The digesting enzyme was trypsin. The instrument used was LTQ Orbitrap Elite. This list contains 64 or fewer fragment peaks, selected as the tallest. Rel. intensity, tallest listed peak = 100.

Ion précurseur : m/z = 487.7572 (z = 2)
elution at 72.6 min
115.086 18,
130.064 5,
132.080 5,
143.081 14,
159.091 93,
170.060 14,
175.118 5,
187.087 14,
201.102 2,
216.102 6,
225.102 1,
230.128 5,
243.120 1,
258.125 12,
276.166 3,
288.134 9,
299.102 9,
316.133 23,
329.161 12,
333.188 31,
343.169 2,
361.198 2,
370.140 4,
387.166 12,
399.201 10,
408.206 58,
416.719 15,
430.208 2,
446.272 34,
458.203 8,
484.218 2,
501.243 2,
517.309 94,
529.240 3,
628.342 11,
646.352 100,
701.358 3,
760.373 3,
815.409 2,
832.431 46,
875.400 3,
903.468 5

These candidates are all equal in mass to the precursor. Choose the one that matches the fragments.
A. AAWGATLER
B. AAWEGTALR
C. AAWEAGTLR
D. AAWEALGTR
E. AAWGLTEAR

D = AAWEALGTR. Matched ions (b and y): 7 for A, 9 for B, 11 for C, 13 for D and 7 for E.

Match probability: 0.99
Peaks accounted for: 175.12 -> y1 +R | 276.17 -> y2 +T | 333.19 -> y3 +G | 446.27 -> y4 +L | 517.31 -> y5 +A | 646.35 -> y6 +E | 832.43 -> y7 +W | 416.72 -> y7++ | 903.47 -> y8 +A | 143.08 -> b2 +AA | 329.16 -> b3 +W | 458.20 -> b4 +E | 529.24 -> b5 +A | 628.34 -> y6-H2O | 815.41 -> y7-NH3 | 408.21 -> y7-NH3++ | 115.09 -> a2 | 430.21 -> a4 | 501.24 -> a5 | 230.13 -> internal AW-CO | 258.13 -> internal AW | 387.17 -> internal AWE | 159.09 -> imm(W)